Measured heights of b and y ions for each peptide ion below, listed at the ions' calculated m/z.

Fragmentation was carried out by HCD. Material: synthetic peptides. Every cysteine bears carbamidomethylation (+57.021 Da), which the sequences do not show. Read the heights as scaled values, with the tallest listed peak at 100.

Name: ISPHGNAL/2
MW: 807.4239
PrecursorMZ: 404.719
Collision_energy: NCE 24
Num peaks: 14
132.102 38 y1
201.123 46 b2
203.139 12 y2
303.653 1 b6++
304.661 5 y6++
339.172 11 b7++
348.177 2 y7++
374.203 2 y4
435.235 7 b4
511.262 21 y5
606.299 12 b6
608.315 100 y6
677.337 58 b7
695.347 73 y7

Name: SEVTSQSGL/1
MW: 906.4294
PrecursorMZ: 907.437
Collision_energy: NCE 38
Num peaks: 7
132.102 7 y1
189.123 12 y2
217.082 100 b2
276.155 6 y3
316.150 23 b3
417.198 13 b4
504.230 2 b5

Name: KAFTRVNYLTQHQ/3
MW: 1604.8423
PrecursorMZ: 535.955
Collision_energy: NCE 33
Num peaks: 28
147.076 100 y1
200.139 11 b2
257.124 2 y4++
284.135 65 y2
302.682 2 b5++
313.666 1 y5++
347.208 2 b3
352.216 1 b6++
409.238 3 b7++
412.194 5 y3
448.255 1 b4
490.769 7 b8++
513.242 19 y4
547.311 9 b9++
579.804 3 y9++
597.835 10 b10++
626.326 7 y5
630.328 12 y10++
661.864 12 b11++
703.862 60 y11++
730.394 17 b12++
739.381 96 y12++
789.389 3 y6
817.468 2 b7
903.432 2 y7
980.531 1 b8
1093.615 2 b9
1322.722 2 b11

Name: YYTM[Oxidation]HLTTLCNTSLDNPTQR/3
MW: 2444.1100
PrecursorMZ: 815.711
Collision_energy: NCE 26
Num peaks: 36
175.119 11 y1
251.143 3 y4++
303.178 5 y2
308.164 3 y5++
327.134 8 b2
404.225 5 y3
422.220 4 y7++
465.736 5 y8++
501.278 63 y4
514.231 6 b8++
516.259 4 y9++
570.773 5 b9++
573.281 3 y10++
575.217 3 b4
615.321 61 y5
650.789 6 b10++
653.296 8 y11++
707.810 7 b11++
709.838 3 y12++
712.276 3 b5
730.348 100 y6
758.334 21 b12++
760.362 4 y13++
825.360 14 b6
843.432 65 y7
926.408 17 b7
930.464 93 y8
1027.455 16 b8
1031.512 26 y9
1059.999 6 y18++
1140.539 27 b9
1141.531 17 y19++
1145.555 30 y10
1300.570 12 b10
1305.585 12 y11
1414.613 6 b11

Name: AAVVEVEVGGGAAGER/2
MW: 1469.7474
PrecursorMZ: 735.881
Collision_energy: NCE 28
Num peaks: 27
143.081 5 b2
175.119 7 y1
242.150 43 b3
304.162 1 y2
341.218 15 b4
361.183 8 y3
387.199 1 y9++
432.220 6 y4
470.261 35 b5
503.257 5 y5
560.279 10 y6
569.329 14 b6
615.310 2 y13++
617.300 29 y7
674.322 100 y8
698.372 19 b7
773.390 53 y9
797.440 5 b8
854.462 2 b9
902.433 71 y10
968.505 1 b11
1001.501 52 y11
1039.542 1 b12
1110.579 1 b13
1130.544 52 y12
1229.612 20 y13
1328.680 1 y14

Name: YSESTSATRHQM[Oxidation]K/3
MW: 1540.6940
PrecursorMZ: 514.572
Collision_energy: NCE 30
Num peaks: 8
147.113 6 y1
251.103 15 b2
294.148 5 y2
487.745 5 y8++
538.269 13 y9++
581.785 37 y10++
646.307 67 y11++
689.823 100 y12++

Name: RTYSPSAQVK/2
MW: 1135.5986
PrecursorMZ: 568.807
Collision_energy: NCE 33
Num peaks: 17
147.113 44 y1
246.181 29 y2
346.672 3 b6++
374.240 5 y3
382.190 5 b7++
421.219 2 b3
445.277 3 y4
446.220 2 b8++
495.754 4 b9++
508.251 20 b4
629.362 6 y6
692.336 33 b6
716.394 2 y7
763.373 55 b7
891.432 100 b8
980.505 4 y9
990.500 30 b9

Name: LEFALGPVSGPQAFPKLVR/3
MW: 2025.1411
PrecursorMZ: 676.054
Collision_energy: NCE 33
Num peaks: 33
175.119 13 y1
243.134 72 b2
274.187 6 y2
306.713 1 y5++
380.247 1 y6++
387.271 5 y3
390.202 35 b3
461.239 24 b4
479.795 1 y8++
515.366 3 y4
528.322 26 y9++
556.832 27 y10++
574.324 3 b5
600.348 66 y11++
612.419 48 y5
631.345 2 b6
649.883 9 y12++
698.409 76 y13++
726.920 100 y14++
759.488 27 y6
783.462 26 y15++
818.980 11 y16++
827.466 1 b8
830.525 22 y7
892.515 8 y17++
957.036 1 y18++
958.583 5 y8
1055.636 35 y9
1112.657 35 y10
1199.690 41 y11
1298.758 7 y12
1395.811 3 y13
1452.832 3 y14

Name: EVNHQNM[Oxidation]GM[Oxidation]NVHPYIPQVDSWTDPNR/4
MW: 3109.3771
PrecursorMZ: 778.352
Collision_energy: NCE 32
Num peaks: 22
175.119 10 y1
386.215 100 y3
480.220 2 b4
501.242 18 y4
602.289 57 y5
608.279 4 b5
657.807 3 y11++
712.296 20 b12++
714.349 4 y12++
760.822 3 b13++
788.369 23 y6
842.354 33 b14++
875.401 25 y7
898.896 88 b15++
990.428 32 y8
1011.451 36 b17++
1089.496 19 y9
1118.499 4 b19++
1121.521 4 y19++
1162.015 8 b20++
1286.525 4 b11
1423.584 9 b12

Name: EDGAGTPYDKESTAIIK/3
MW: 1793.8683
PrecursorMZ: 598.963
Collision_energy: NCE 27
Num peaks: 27
147.113 4 y1
245.077 6 b2
260.197 5 y2
302.098 2 b3
316.703 1 y6++
373.135 1 b4
373.281 1 y3
381.224 1 y7++
444.318 2 y4
445.271 3 y8++
502.785 3 y9++
531.205 1 b6
545.366 2 y5
584.316 5 y10++
632.398 6 y6
632.843 100 y11++
676.286 1 b13++
683.367 16 y12++
711.877 67 y13++
747.396 8 y14++
761.440 4 y7
775.907 28 y15++
833.420 6 y16++
889.535 2 y8
1004.562 3 y9
1167.626 1 y10
1264.678 2 y11